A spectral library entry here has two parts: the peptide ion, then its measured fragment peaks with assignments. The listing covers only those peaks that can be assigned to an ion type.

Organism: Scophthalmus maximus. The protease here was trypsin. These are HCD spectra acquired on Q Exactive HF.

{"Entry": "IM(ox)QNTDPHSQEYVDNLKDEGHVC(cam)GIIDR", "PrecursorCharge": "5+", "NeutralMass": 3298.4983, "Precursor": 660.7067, "mz": [110.071, 136.075, 175.119, 261.126, 389.187, 403.230, 416.721, 459.184, 503.230, 513.761, 542.608, 573.338, 578.279, 635.799, 655.305, 699.842, 700.339, 702.272, 719.303, 733.366, 742.318, 754.029, 783.043, 813.401, 832.428, 861.080, 870.921, 920.454, 1001.980, 1066.518], "int": [417, 555, 472, 686, 242, 211, 159, 673, 146, 275, 420, 420, 193, 613, 708, 667, 746, 440, 999, 980, 188, 149, 744, 343, 387, 996, 363, 218, 168, 166], "label": ["immonium H", "immonium Y", "y1+", "b2+", "b3+", "y3+", "y7++", "int(QNTD)", "b4+", "y9++", "y14+++", "y5+", "y10++", "y11++", "b6-CH4SO+", "y12++", "y12++ isotope", "b6-NH3+", "b6+", "y6+", "int(PHSQEY)", "y19+++", "y20+++", "y14++", "y7+", "y22+++", "y15++", "y16++", "y17++", "y18++"]}
Est. probability: 99%